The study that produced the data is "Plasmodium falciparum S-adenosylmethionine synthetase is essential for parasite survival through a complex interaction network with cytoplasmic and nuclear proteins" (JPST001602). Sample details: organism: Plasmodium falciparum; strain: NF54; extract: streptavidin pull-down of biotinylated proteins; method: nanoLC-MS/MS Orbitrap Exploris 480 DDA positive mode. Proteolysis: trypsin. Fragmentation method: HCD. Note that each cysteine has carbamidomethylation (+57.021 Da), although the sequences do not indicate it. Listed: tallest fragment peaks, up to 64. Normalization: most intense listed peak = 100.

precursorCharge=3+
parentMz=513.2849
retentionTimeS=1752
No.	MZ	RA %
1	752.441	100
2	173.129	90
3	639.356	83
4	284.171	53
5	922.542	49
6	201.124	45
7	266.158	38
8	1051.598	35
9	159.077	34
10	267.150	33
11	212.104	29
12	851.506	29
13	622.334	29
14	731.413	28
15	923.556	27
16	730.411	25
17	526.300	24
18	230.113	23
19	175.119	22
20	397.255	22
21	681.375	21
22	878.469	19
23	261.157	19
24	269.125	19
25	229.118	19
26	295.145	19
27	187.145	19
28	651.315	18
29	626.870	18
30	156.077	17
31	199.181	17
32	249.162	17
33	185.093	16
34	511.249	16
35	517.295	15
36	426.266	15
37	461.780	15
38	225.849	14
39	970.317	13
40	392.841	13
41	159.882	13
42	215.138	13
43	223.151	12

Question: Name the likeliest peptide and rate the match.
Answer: GTQTVEAVLNQIHK (0.99)

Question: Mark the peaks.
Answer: 159.077 [b2], 173.129 [TV-CO internal], 201.124 [TV internal], 212.104 [TQ-H2O internal], 229.118 [VE internal], 230.113 [TQ internal], 267.150 [y2-NH3], 269.125 [b3-H2O], 284.171 [y2], 397.255 [y3], 426.266 [y7^2+], 461.780 [y8^2+], 517.295 [y9-H2O^2+], 526.300 [y9^2+], 622.334 [y5-NH3], 639.356 [y5], 681.375 [y12-H2O^2+], 752.441 [y6], 851.506 [y7], 922.542 [y8], 1051.598 [y9]